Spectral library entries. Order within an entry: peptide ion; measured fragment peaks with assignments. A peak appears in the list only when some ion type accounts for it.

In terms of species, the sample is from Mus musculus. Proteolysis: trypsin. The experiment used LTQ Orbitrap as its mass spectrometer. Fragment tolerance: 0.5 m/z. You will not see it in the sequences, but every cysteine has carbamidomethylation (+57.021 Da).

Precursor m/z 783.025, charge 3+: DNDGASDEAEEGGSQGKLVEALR
345.08	5	b3
385.01	5	b4-NH3
456.18	10	b5-NH3
473.10	9	b5
543.15	5	b6-NH3
672.75	31	y13^2+
737.09	18	y14^2+
751.29	6	b16-H2O^2+
772.20	90	y15^2+
1001.86	24	y20^2+
1004.42	4	b10
1059.94	100	y21^2+
Estimated probability: 99%

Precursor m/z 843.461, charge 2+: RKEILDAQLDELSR
375.15	8	y3
486.16	7	y4-H2O
504.24	45	y4
505.19	8	y4 13C
580.27	9	y10^2+
640.35	8	b5
738.39	18	b6-NH3
755.46	89	b6
756.50	29	b6 13C
834.77	66	p-H2O^2+
931.50	100	y8
932.48	39	y8 13C
1046.42	9	y9
1141.56	7	y10-H2O
1165.60	8	b10-NH3
1166.52	6	b10-NH3 13C
1182.63	50	b10
1183.65	25	b10 13C
1272.62	10	y11
1311.65	10	b11
1529.70	7	y13
Estimated probability: 99%